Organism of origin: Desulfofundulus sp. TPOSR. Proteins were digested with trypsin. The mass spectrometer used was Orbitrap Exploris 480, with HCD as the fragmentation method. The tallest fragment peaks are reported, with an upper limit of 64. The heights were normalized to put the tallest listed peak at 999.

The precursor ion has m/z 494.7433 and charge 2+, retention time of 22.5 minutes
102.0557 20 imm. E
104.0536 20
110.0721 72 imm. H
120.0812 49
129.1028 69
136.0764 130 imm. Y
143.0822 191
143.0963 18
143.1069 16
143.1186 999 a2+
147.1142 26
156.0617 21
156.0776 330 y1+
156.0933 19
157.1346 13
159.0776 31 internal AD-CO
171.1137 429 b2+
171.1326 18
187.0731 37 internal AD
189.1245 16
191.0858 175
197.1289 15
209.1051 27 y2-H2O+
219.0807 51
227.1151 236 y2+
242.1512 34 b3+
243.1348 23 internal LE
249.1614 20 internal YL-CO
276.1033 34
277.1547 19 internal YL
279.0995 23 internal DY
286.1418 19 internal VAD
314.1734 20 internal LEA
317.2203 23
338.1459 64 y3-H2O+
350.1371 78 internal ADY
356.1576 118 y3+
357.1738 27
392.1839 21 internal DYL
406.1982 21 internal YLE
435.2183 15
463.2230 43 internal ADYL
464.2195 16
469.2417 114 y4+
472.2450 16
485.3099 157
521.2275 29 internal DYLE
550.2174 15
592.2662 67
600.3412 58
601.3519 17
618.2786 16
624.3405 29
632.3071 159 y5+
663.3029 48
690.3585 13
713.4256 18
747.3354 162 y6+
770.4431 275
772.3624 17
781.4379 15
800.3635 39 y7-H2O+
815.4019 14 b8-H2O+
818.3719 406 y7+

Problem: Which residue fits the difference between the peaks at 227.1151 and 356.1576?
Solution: The gap is 129.0425, which matches glutamate (E), residue mass 129.0426.

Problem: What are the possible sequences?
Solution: AVADYLEAH
Confidence in the match: 99%
Other contenders: -

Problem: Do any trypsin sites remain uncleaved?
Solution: None were missed.